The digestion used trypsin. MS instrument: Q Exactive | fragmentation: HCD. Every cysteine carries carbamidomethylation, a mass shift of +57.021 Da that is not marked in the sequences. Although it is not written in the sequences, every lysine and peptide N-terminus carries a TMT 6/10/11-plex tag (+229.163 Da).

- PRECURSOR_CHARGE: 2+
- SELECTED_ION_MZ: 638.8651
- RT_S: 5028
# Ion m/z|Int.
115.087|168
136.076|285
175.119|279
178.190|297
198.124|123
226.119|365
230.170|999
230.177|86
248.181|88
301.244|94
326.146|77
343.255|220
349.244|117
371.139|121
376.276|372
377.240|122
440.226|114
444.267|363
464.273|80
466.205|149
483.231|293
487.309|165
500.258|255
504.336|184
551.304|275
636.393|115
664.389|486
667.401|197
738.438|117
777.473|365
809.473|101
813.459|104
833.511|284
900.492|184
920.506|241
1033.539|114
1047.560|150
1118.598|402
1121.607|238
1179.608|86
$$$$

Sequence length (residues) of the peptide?
10 residues long.

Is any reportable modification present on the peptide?
Negative.

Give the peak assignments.
y1	175.119
y5	500.258
y8	813.459
y9	900.492
b1	377.240
b2	464.273
b3	551.304
b4	664.389
b5	777.473
y5-NH3	483.231
a1	349.244
a4	636.393
internal PGGN	326.146
whole tag	230.170

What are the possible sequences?
FSSLLPGGNR (confidence 0.99)

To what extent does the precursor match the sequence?
The theoretical m/z is 638.8642, which gives an error of +1.4 ppm.